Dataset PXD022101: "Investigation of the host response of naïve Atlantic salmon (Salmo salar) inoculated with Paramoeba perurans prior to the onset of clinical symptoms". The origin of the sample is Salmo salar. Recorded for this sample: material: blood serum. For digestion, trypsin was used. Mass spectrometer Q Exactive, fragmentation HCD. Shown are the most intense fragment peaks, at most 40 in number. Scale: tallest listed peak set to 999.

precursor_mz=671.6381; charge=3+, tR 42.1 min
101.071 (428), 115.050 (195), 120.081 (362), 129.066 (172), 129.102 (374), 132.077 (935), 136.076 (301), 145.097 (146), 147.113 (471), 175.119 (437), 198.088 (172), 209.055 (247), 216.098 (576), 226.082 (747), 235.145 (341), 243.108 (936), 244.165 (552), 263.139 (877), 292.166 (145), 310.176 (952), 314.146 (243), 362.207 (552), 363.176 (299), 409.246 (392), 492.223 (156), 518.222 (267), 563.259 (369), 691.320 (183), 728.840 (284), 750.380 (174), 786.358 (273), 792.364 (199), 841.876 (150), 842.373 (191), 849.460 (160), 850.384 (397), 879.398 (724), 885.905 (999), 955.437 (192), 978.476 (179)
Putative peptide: NQAQDLSQQVSTQAEGMR plus a sodium ion in place of a proton (+21.982 Da), site not determined
Probability correct: 90%
Measured neutral mass: 2011.892 Da
Peak labels:
101.071 428 imm Q
115.050 195 ?
120.081 362 ?
129.066 172 ?
129.102 374 ?
132.077 935 ?
136.076 301 ?
145.097 146 ?
147.113 471 ?
175.119 437 y1
198.088 172 ?
209.055 247 ?
216.098 576 ?
226.082 747 b2-NH3
235.145 341 ?
243.108 936 b2
244.165 552 ?
263.139 877 ?
292.166 145 ?
310.176 952 ?
314.146 243 b3
362.207 552 ?
363.176 299 ?
409.246 392 ?
492.223 156 y4
518.222 267 ?
563.259 369 y5
691.320 183 y6
728.840 284 ?
750.380 174 ?
786.358 273 y14^2
792.364 199 y7
841.876 150 y15-NH3^2
842.373 191 y15-NH3^2 iso1
849.460 160 ?
850.384 397 y15^2
879.398 724 y8
885.905 999 y16^2
955.437 192 ?
978.476 179 ?